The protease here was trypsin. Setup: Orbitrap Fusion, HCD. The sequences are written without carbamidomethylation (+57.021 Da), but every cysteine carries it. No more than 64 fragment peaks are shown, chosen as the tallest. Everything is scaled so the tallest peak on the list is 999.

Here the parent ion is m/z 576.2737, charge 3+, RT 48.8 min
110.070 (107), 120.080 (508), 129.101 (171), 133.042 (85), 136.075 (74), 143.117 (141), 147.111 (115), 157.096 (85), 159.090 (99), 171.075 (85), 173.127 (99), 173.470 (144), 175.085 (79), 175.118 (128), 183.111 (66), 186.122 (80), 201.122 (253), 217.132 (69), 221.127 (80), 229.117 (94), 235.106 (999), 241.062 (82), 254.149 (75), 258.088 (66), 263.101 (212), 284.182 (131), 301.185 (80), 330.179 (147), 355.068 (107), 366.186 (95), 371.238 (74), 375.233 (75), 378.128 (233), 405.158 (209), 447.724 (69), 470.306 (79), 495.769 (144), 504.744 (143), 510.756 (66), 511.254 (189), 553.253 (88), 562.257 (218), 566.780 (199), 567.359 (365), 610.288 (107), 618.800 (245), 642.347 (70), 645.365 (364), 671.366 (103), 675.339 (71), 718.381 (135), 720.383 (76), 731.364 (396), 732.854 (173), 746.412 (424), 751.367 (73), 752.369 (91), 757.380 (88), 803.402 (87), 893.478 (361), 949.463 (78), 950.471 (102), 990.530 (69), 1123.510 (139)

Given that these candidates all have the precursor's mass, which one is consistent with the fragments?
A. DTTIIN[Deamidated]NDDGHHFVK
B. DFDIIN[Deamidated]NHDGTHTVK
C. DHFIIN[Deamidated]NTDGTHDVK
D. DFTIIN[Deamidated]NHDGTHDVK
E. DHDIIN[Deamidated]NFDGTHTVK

Final answer: B, DFDIIN[Deamidated]NHDGTHTVK.

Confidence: very likely, 90%
Alternatives: DFDIINN[Deamidated]HDGTHTVK [long shot, 5%]
Peaks accounted for (best match): H immonium 110.070, F immonium 120.080, y1-H2O 129.101, y1 147.111, a2 235.106, b2 263.101, b3 378.128, y8^2 447.724, y9^2 504.744, y10-H2O^2 553.253, y10^2 562.257, y11-NH3^2 610.288, y11^2 618.800, y6 642.347, y12^2 675.339, y13^2 732.854, y7 757.380, y10 1123.510